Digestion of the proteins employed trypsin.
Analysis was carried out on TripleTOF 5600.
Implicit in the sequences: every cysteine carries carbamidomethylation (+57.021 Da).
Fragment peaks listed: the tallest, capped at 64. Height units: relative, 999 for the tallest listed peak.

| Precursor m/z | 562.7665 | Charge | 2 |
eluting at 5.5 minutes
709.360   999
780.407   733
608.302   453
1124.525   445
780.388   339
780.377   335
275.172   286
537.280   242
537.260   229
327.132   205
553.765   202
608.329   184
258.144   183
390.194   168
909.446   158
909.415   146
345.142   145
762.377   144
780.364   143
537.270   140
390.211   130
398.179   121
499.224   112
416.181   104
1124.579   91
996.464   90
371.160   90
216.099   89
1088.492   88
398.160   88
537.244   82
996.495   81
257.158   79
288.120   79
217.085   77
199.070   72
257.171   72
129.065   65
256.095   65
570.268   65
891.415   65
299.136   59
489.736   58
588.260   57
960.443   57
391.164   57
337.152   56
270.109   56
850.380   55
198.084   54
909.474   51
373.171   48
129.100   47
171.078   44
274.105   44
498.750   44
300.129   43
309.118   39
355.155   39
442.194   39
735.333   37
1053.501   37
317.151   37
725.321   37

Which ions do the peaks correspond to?
275.172 y2 +QK, 390.194 y3 +D, 537.270 y4 +F, 608.302 y5 +A, 709.360 y6 +T, 780.388 y7 +A, 909.446 y8 +E, 996.464 y9 +S, 1053.501 y10 +G, 129.065 b2 +AG, 216.099 b3 +S, 345.142 b4 +E, 416.181 b5 +A, 588.260 b7 +TA, 735.333 b8 +F, 258.144 y2-17, 373.171 y3-17, 762.377 y7-18, 891.415 y8-18, 489.736 y9-18^2+, 198.084 b3-18, 327.132 b4-18, 398.160 b5-18, 499.224 b6-18, 553.765 parent-18^2+, 1124.525 parent, 199.070 internal SE-18, 217.085 internal SE, 256.095 internal GSE-18, 270.109 internal SEA-18, 274.105 internal GSE, 288.120 internal SEA, 391.164 internal FDQ

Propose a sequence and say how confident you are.
AGSEATAFDQK
Match confidence: very strong
Runners-up: none close

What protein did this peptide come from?
Myosin regulatory light chain (A0A0K0E6E8), residues 32 to 42 (other genes whose proteins hold it: 1).

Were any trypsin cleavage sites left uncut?
It has none.

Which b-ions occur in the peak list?
b2, b3, b4, b5, b7 and b8.